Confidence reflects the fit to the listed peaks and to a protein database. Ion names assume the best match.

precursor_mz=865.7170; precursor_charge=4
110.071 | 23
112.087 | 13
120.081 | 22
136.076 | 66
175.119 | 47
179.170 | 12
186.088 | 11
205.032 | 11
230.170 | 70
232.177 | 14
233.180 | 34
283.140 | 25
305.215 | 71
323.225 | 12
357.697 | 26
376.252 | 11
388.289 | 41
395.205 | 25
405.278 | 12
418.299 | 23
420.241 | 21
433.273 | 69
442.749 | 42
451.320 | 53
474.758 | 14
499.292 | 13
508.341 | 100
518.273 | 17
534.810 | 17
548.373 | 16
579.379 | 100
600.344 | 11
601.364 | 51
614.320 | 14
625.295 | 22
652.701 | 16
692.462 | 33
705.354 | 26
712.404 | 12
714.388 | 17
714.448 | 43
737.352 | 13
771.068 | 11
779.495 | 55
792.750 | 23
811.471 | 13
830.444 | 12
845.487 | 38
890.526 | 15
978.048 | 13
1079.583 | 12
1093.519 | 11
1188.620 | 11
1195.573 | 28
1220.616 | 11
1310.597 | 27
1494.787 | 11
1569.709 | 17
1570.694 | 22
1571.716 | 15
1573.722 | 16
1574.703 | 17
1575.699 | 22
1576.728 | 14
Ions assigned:
mz,ion
451.32,y1
508.34,y2
579.38,y3
692.46,y4
779.50,y5
474.76,b6^2
518.27,b7^2
737.35,b10^2
771.07,b14^3
1220.62,b15^2
890.53,y6-NH3
112.09,imm R-NH3
136.08,imm Y
305.22,whole tag
Best hit: [TMTpro]-SRAEAESM[Oxidation]YQIK[TMTpro]YEELQSLAGK[TMTpro] - strong
Modifications: a TMTpro tag on the N-terminus, oxidation on M8, a TMTpro tag on K12 and a TMTpro tag on K22
Elemental formula: C133[13C]21H250N32[15N]6O48S
Calculated monoisotopic mass: 3458.8537 Da
Mass error: -4.3 ppm
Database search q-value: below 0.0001
Source protein: Keratin, type II cytoskeletal 8 (KRT8, P05787)
Position in protein: 274-295
Order not shown by the fragments: S1-E6, M8-Q10, I11-E14, L16-Q17

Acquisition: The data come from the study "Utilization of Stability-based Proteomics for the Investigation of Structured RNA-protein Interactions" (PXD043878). The sample was prepared from Homo sapiens. Conditions of this sample: strain: LNCaP; material: nuclear lysate. Peptides were generated by digestion with trypsin. Spectra from Orbitrap Exploris 480, fragmentation method HCD.